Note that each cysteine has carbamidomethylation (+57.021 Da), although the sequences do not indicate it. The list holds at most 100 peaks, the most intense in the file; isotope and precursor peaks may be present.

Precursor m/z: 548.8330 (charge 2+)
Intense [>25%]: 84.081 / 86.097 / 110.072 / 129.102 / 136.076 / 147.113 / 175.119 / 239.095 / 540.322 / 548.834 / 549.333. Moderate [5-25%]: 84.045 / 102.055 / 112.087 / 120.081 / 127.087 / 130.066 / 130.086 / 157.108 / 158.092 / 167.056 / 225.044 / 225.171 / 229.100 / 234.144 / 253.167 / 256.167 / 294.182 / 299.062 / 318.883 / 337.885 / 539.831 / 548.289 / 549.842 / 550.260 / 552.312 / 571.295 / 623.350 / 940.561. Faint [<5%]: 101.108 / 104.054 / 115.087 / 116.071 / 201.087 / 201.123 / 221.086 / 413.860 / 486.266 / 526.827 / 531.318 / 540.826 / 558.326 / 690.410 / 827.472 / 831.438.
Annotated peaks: 175.119 y1; 690.410 y6; 827.472 y7; 940.561 y8; 157.108 y1-H2O; 158.092 y1-NH3; 253.167 b2-NH3; 539.831 prec-H2O 2+; 540.322 prec-NH3 2+; 548.834 prec 2+; 86.097 L/I immonium; 110.072 H immonium; 112.087 R-NH3 immonium; 540.826 prec-NH3 2+ isotope; 549.333 prec 2+ isotope
Matches:
  RLHTILTSR: high
Modifications: none; Precursor error: +0.2 ppm; Backbone bonds with an ion: 4 of 8; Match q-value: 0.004; Order not shown by the fragments: T4-S8

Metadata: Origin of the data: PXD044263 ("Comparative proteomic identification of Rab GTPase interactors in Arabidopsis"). The sample originates from Arabidopsis thaliana. Conditions of this sample: strain: Col-0; material: roots; treatment: naphthyl acetic acid; dose: 5 µM; time: 3 days after treatment (17 days growth); medium: 0.3x Murashige and Skoog, 1% sucrose, liquid; extract: anti-GFP co-immunoprecipitation of crosslinked microsomes. Protein cleavage by trypsin. Spectra were acquired on Q Exactive.